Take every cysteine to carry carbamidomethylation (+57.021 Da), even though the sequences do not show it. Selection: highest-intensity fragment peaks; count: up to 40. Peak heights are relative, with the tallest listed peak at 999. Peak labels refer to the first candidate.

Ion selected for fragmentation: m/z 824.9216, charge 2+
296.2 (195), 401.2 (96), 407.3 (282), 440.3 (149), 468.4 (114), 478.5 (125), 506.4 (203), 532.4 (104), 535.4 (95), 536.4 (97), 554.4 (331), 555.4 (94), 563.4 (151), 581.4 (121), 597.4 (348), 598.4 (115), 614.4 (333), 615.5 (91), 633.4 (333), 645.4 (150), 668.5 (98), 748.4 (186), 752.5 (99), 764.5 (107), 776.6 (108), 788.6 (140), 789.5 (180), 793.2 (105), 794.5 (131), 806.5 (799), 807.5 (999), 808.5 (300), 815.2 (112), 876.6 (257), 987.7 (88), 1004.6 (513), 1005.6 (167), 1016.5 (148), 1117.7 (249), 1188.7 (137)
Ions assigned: b5 at 532.4; y4 at 536.4; y5 at 633.4; b6 at 645.4; y6 at 748.4; y7 at 876.6; y8 at 1004.6; y8 M+1 at 1005.6; b9 at 1016.5; y9 at 1117.7; y10 at 1188.7
Matches:
  LM(ox)EAAIQQDPVYVR: 99%
Elemental formula: C72H117N19O23S | Calculated mass: 1647.8290 Da | Matched intensity: 28% | Protein: NUDIX hydrolase, conserved (Tb11.01.7290, Q381M2) | Protein positions: 186-199 | Species: Trypanosoma brucei | Observed mass: 1647.829 Da

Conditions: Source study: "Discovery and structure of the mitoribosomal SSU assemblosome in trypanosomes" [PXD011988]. The biological source of the sample is Trypanosoma brucei brucei TREU927. Experimental condition: strain: TREU927; material: affinity-purified mitoribosomal small subunit assembly intermediate. The digest was prepared with trypsin. Acquired on LTQ Orbitrap Elite. Expect fragment mass errors of up to 0.5 m/z.